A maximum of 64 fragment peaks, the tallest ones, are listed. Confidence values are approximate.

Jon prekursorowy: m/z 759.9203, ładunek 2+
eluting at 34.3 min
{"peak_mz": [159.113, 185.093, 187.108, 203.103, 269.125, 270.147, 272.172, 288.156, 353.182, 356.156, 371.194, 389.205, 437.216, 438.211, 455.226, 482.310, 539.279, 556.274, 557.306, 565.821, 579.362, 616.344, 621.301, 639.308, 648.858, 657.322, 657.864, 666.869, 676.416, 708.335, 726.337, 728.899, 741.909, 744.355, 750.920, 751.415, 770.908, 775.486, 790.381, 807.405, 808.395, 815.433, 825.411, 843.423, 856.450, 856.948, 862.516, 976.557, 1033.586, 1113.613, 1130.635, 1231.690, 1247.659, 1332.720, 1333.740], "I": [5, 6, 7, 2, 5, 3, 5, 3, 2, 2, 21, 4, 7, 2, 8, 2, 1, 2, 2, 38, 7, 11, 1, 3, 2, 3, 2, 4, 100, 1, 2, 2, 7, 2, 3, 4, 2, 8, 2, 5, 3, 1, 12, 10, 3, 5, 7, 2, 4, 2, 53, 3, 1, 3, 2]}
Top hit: SVTTPGNSVPPPLPR
Chance of being right: 0.99
Other possibilities: none in contention
Elemental formula: C67H111N19O21
Mass error: +3.9 ppm
Explained intensity: 88%
Protein's organism: Homo sapiens
Precursor neutral mass: 1517.826 Da
Marked peaks:
159.113: a2
185.093: internal-TT-H2O
187.108: b2
203.103: internal-TT
269.125: internal-PGN
270.147: b3-H2O
272.172: y2
288.156: b3
356.156: internal-PGNS
371.194: b4-H2O
389.205: b4
455.226: internal-PGNSV
482.310: y4
557.306: y11-NH3++
565.821: y11++
579.362: y5
616.344: y12++
639.308: b7-H2O
657.322: b7
657.864: y13-H2O++
666.869: y13++
676.416: y6
726.337: b8-H2O
744.355: b8
750.920: p-H2O++
751.415: p-H2O++ isotope
775.486: y7
815.433: a9
825.411: b9-H2O
843.423: b9
862.516: y8
976.557: y9
1033.586: y10
1113.613: y11-NH3
1130.635: y11
1231.690: y12
1247.659: b13
1332.720: y13

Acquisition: Derived from Homo sapiens. The spectra were recorded with HCD fragmentation.